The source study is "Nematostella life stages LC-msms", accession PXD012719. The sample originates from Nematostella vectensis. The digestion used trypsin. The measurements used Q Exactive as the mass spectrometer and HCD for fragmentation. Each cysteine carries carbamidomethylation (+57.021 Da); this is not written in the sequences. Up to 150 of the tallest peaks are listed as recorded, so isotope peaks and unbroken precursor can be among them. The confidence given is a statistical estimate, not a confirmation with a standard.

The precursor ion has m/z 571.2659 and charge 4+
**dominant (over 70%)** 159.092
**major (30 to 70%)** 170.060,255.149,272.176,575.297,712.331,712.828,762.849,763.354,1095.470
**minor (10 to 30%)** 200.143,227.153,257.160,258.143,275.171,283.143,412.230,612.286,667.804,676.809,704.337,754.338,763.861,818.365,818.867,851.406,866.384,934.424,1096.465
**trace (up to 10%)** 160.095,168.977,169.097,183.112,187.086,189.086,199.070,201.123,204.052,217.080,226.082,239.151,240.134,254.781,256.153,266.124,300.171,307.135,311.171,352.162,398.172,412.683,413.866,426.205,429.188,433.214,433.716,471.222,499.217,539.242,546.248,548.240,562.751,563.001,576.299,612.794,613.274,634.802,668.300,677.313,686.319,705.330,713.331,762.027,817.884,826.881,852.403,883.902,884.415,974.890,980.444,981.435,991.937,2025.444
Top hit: WLDTNQTAEKDEFEYHQK - confident
Mods: none
Elemental formula: C101H144N26O35
Monoisotopic mass: 2281.0287 Da
Error: +2.5 ppm
Matched intensity: 67%
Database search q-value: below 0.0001
Species: Nematostella vectensis
Residues whose order the peaks leave open: W1-L2, Q17-K18
Identified fragments: 275.17 (y2+) | 412.23 (y3+) | 575.30 (y4+) | 704.34 (y5+) | 851.41 (y6+) | 426.21 (y6++) | 980.44 (y7+) | 1095.47 (y8+) | 548.24 (y8++) | 612.29 (y9++) | 676.81 (y10++) | 712.33 (y11++) | 762.85 (y12++) | 826.88 (y13++) | 883.90 (y14++) | 934.42 (y15++) | 991.94 (y16++) | 300.17 (b2+) | 257.16 (y2-H2O+) | 258.14 (y2-NH3+) | 686.32 (y5-H2O+) | 539.24 (y8-H2O++) | 667.80 (y10-H2O++) | 754.34 (y12-NH3++) | 817.88 (y13-H2O++) | 818.37 (y13-NH3++) | 272.18 (a2+) | 189.09 (DT-CO internal) | 199.07 (DT-H2O internal) | 217.08 (DT internal) | 266.12 (HQ internal) | 429.19 (YHQ internal) | 159.09 (immonium W) | 160.10 (immonium W isotope) | 576.30 (y4+ isotope) | 668.30 (y10-H2O++ isotope) | 677.31 (y10++ isotope) | 712.83 (y11++ isotope) | 713.33 (y11++ 2nd isotope) | 763.35 (y12++ isotope) | 763.86 (y12++ 2nd isotope) | 818.87 (y13-NH3++ isotope) | 852.40 (y6+ isotope) | 1096.47 (y8+ isotope)